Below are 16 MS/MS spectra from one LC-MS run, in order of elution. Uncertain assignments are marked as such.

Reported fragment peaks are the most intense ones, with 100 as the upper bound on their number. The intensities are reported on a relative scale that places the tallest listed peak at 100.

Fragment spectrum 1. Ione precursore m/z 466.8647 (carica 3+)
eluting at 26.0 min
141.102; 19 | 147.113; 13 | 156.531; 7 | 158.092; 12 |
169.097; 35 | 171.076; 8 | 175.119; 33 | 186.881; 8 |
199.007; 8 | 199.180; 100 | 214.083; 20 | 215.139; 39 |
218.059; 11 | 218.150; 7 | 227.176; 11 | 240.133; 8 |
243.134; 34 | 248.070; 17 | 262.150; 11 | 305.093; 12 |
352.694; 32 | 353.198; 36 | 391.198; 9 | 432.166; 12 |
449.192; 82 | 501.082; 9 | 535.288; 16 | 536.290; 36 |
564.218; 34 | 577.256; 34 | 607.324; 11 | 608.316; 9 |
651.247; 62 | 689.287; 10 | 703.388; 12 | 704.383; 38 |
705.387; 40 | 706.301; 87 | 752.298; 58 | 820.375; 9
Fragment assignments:
y(1) +R 175.119
y(3) +NC(+57.02) 449.192
y(4) +D 564.218
y(5) +S 651.247
y(6) +T 752.298
b(2) +LE 243.134
y(1)-NH3 158.092
y(3)-NH3 432.166
a(2) 215.139
internal SC(+57.02)G 305.093
Putative peptide: LESC(+57.02)GVTSDNC(+57.02)R with an M+1 precursor [99%]
Calculated monoisotopic mass: 1396.5711 Da
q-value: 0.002
Taxon: Homo sapiens

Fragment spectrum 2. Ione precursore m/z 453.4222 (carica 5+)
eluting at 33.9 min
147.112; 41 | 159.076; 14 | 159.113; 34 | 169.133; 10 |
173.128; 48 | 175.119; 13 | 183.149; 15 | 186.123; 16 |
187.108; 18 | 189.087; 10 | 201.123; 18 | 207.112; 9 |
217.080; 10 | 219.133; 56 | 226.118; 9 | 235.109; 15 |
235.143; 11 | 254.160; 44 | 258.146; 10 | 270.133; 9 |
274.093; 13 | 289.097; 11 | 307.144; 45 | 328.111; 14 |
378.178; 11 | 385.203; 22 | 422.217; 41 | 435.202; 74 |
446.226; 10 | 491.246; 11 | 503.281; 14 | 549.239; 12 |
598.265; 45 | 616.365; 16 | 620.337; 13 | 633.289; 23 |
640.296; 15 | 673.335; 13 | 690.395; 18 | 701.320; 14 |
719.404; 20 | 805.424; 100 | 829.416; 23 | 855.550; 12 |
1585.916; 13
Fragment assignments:
y(1) +K 147.112
y(2) +C(+57.02) 307.144
y(3) +A 378.178
y(4) +G 435.202
y(5) +Y 598.265
y(8)++ +PPV 446.226
b(2) +RP 254.160
b(3) +M 385.203
b(6) +GQM 701.320
b(7) +K 829.416
internal GAC(+57.02) 289.097
internal PDD 328.111
internal PDDSKP 640.296
Putative peptide: RPMGQMKPDDSKPPVYGAC(+57.02)K with an M+1 precursor [99%]
Calculated monoisotopic mass: 2261.0755 Da
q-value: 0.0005
Taxon: Homo sapiens

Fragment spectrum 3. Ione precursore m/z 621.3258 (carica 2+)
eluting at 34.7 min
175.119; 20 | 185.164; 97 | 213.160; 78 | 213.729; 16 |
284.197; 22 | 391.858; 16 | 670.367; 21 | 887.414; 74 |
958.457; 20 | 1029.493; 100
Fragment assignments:
y(1) +R 175.119
y(6) 670.367
y(8) +GC(+57.02) 887.414
y(9) +A 958.457
y(10) +A 1029.493
b(2) +VL 213.160
b(3) +A 284.197
a(2) 185.164
Putative peptide: VLAAGC(+57.02)GQNPVR [90%]
Calculated monoisotopic mass: 1240.6346 Da
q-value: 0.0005
Taxon: Homo sapiens

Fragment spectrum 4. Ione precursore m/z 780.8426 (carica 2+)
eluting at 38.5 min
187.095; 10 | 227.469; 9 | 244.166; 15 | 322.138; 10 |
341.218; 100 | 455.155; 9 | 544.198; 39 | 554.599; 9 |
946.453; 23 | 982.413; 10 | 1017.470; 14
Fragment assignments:
y(2) +PK 244.166
y(3) +P 341.218
Putative peptide: DQSSQGDEEKDPPK with an M+1 precursor [40%]; else other [60%]

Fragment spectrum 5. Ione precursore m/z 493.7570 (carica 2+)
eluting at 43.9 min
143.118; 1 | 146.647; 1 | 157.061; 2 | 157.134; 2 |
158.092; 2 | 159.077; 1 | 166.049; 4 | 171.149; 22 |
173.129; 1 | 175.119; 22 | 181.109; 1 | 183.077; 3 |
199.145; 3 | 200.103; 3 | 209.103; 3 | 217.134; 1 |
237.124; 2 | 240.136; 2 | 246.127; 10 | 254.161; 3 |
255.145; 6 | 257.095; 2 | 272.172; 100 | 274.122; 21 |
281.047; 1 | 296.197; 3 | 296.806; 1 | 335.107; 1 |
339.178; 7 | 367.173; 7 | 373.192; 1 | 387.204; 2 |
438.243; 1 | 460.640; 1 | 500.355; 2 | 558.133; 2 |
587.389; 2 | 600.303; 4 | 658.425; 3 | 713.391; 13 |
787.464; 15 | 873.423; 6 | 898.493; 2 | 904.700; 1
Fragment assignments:
y(1) +R 175.119
y(2) +P 272.172
y(5) +VND 600.303
y(6) +L 713.391
y(7) +C(+57.02) 873.423
b(2) +IC(+57.02) 274.122
b(3) +L 387.204
y(1)-NH3 158.092
y(2)-H2O 254.161
y(2)-NH3 255.145
a(2) 246.127
internal C(+57.02)LV 373.192
Putative peptide: IC(+57.02)LVNDPR [99%]
Calculated monoisotopic mass: 985.5015 Da
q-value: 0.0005
Taxon: Homo sapiens

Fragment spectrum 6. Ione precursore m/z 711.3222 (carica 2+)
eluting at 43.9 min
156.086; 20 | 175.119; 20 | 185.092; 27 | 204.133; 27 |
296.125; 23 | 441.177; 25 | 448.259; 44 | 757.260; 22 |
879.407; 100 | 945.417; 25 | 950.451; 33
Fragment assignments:
y(2) +GK 204.133
y(4) +PF 448.259
y(8) 879.407
y(9) +A 950.451
internal PS 185.092
Putative peptide: SAPSEAPSC(+57.02)SPFGK [90%]
Calculated monoisotopic mass: 1420.6293 Da
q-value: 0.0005
Taxon: Homo sapiens

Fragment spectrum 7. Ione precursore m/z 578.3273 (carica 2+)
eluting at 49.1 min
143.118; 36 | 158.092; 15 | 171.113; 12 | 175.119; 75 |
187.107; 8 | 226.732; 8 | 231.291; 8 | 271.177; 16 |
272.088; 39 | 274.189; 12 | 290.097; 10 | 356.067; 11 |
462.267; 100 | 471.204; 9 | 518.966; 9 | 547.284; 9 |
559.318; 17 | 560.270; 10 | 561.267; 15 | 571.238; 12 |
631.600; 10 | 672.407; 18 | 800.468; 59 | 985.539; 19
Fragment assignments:
y(1) +R 175.119
y(2) +V 274.189
y(5) +GVE 559.318
y(6) +L 672.407
y(8) +GA 800.468
y(10) +GQ 985.539
b(2) +AV 171.113
y(1)-NH3 158.092
a(2) 143.118
Putative peptide: AVGQGALGVEVR [99%]
Calculated monoisotopic mass: 1154.6408 Da
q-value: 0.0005
Taxon: Homo sapiens

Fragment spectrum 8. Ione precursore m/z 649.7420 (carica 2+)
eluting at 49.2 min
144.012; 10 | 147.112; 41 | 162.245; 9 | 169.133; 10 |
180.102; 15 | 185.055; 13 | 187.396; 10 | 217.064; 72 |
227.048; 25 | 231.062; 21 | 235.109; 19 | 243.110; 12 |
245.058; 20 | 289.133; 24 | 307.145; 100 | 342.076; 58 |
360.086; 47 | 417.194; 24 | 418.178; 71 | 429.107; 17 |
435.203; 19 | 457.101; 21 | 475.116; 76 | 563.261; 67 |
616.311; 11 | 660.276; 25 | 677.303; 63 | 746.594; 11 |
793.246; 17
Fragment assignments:
y(1) +K 147.112
y(2) +C(+57.02) 307.145
y(3) +Q 435.203
y(5) +GA 563.261
y(6) +N 677.303
b(2) +C(+39.99)T 245.058
b(3) +D 360.086
b(4) +D 475.116
b(7) +FNG 793.246
y(2)-H2O 289.133
y(3)-H2O 417.194
y(3)-NH3 418.178
y(6)-NH3 660.276
b(2)-H2O 227.048
b(3)-H2O 342.076
b(4)-H2O 457.101
a(2) 217.064
internal DD 231.062
internal NGA 243.110
Putative peptide: C(+39.99)TDDFNGAQC(+57.02)K [75%]; else other [25%]

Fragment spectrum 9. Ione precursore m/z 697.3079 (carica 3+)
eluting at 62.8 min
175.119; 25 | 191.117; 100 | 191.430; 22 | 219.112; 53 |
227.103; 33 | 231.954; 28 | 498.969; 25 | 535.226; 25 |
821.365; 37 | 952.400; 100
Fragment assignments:
y(1) +R 175.119
y(4) +C(+57.02)AE 535.226
y(7) +SQA 821.365
y(8) +M 952.400
b(2) +AF 219.112
a(2) 191.117
Putative peptide: AFVDSGAQM(+15.99)TIMSQAC(+57.02)AER with an M+1 precursor [85%]; else other [15%]
Calculated monoisotopic mass: 2087.9074 Da
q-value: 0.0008

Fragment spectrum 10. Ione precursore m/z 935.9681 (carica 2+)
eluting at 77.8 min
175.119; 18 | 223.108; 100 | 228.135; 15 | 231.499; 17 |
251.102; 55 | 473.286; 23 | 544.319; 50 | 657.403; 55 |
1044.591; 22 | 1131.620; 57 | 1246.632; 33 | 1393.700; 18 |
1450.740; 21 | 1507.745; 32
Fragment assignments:
y(1) +R 175.119
y(4) +GQL 473.286
y(5) +A 544.319
y(6) +L 657.403
y(10) 1044.591
y(11) +S 1131.620
y(12) +D 1246.632
y(13) +F 1393.700
y(14) +G 1450.740
y(15) +G 1507.745
b(2) +SY 251.102
a(2) 223.108
internal LGG 228.135
Putative peptide: SYLGGFDSSSNVLAGQLR [99%]
Calculated monoisotopic mass: 1869.9221 Da
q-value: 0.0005
Taxon: Homo sapiens

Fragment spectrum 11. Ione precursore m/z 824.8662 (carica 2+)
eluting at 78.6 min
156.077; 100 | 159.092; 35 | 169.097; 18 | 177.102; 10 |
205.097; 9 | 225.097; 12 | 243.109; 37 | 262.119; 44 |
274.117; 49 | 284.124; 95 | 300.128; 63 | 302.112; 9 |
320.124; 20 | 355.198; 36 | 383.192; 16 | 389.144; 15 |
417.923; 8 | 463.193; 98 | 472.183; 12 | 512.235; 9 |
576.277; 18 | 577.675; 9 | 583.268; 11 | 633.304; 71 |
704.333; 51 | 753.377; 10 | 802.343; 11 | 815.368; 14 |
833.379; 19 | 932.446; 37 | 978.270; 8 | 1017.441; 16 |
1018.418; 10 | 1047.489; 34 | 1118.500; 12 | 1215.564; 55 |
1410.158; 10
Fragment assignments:
y(1) +H 156.077
y(2) +S 243.109
y(3) +G 300.128
y(4) +Y 463.193
y(5) +L 576.277
y(6) +G 633.304
y(7) +A 704.333
y(8) +E 833.379
y(9) +V 932.446
y(11) +AD 1118.500
y(12) +P 1215.564
b(3) +DGF 320.124
y(2)-H2O 225.097
y(8)-H2O 815.368
b(3)-H2O 302.112
internal PA 169.097
internal GF-CO 177.102
internal GF 205.097
internal FN 262.119
internal PAD 284.124
internal PADV 383.192
internal PADVE 512.235
Putative peptide: DGFNPADVEAGLYGSH [99%]
Calculated monoisotopic mass: 1647.7165 Da
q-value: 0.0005
Taxon: Homo sapiens

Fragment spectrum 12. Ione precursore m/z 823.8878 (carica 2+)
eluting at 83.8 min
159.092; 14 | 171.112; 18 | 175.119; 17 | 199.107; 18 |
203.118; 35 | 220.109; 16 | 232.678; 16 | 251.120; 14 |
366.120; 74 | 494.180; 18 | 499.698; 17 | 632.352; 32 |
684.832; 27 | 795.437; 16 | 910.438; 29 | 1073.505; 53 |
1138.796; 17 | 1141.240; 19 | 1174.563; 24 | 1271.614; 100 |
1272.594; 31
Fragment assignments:
y(1) +R 175.119
y(5) 632.352
y(7) +YD 910.438
y(8) +Y 1073.505
y(9) +T 1174.563
y(10) +P 1271.614
y(11)++ +P 684.832
a(2) 251.120
internal PT-CO 171.112
internal PT 199.107
immonium W 159.092
Putative peptide: FMPPTYYDAWSLR [99%]
Calculated monoisotopic mass: 1645.7599 Da
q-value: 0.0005
Taxon: Homo sapiens

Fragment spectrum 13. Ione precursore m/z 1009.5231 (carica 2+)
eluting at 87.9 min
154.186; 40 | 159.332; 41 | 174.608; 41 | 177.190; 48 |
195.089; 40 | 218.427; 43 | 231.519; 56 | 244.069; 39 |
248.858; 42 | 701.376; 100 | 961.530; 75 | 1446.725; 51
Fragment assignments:
y(6) 701.376
y(8) +LF 961.530
y(12) 1446.725
Putative peptide: GSSLQVENEILFPGC(+57.02)VLR [60%]; else other [40%]

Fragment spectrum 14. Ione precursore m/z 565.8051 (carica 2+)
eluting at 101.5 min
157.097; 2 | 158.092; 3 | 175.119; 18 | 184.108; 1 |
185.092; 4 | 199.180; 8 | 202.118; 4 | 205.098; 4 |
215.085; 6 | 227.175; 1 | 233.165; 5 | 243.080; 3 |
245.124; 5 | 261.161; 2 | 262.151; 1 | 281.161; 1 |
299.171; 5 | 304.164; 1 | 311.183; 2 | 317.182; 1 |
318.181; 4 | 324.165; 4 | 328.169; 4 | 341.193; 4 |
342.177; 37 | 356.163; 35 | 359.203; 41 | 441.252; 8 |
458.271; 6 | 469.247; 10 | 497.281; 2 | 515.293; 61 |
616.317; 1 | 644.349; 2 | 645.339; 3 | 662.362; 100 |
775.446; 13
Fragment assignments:
y(1) +R 175.119
y(2) +S 262.151
y(3) +P 359.203
y(4) +V 458.271
y(5) +G 515.293
y(6) +F 662.362
y(7) +I 775.446
b(2) +C(+39.99)V 243.080
b(3) +L 356.163
b(4) +I 469.247
b(5) +F 616.317
y(1)-NH3 158.092
y(2)-NH3 245.124
y(3)-H2O 341.193
y(3)-NH3 342.177
y(5)-H2O 497.281
y(6)-H2O 644.349
y(6)-NH3 645.339
a(2) 215.085
a(3) 328.169
a(4) 441.252
internal GV 157.097
internal PS 185.092
internal LI-CO 199.180
internal FG 205.098
internal LI 227.175
internal IF-CO 233.165
internal IF 261.161
internal FGV 304.164
internal IFG 318.181
Putative peptide: C(+39.99)VLIFGVPSR [75%]; else other [25%]

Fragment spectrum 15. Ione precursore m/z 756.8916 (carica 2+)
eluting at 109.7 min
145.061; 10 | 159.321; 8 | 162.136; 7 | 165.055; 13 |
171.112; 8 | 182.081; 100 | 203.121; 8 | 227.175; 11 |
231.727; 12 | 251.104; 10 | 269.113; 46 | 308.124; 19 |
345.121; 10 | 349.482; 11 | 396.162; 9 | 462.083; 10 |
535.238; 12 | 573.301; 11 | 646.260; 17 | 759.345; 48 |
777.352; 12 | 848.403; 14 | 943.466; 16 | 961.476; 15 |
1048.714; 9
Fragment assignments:
y(1) +Y 182.081
y(2) +S 269.113
b(7) 777.352
b(9) +LA 961.476
y(2)-H2O 251.104
y(3)-H2O 308.124
b(7)-H2O 759.345
b(9)-H2O 943.466
internal GS 145.061
internal LG 171.112
internal LL 227.175
internal PC(+57.02)S 345.121
Putative peptide: LPC(+57.02)SFATLALLGSY [90%]
Calculated monoisotopic mass: 1511.7694 Da
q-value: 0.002
Taxon: Homo sapiens

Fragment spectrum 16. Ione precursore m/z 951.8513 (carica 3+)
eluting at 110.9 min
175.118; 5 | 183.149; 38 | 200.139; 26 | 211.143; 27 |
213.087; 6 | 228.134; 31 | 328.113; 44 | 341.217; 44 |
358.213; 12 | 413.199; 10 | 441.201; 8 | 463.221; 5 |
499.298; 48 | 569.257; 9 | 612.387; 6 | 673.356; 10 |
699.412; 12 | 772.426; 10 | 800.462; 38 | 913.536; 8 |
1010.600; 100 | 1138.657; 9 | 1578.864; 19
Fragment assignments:
y(1) +R 175.118
y(5) 499.298
y(6) +L 612.387
y(7) +S 699.412
y(8) +T 800.462
y(9) +I 913.536
y(10) +P 1010.600
y(11) +Q 1138.657
y(15) 1578.864
b(2) +NL 228.134
b(3) +I 341.217
a(2) 200.139
internal PI-CO 183.149
internal PI 211.143
internal PD 213.087
internal PDD 328.113
internal PIF 358.213
internal FVTD 463.221
internal PDDIQ 569.257
internal PIFVTD 673.356
Putative peptide: NLIYPIFVTDVPDDIQPITSLPGVAR [90%]
Calculated monoisotopic mass: 2852.5324 Da
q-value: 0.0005
Taxon: Homo sapiens

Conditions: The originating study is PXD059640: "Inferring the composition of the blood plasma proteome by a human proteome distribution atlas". Organism: Homo sapiens. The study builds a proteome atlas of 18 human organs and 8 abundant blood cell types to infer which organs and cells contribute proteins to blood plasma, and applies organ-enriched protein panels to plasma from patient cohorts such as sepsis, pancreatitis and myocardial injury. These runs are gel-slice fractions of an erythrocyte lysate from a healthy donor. The peptides result from digestion with trypsin. Instrument and fragmentation method: Q Exactive, HCD.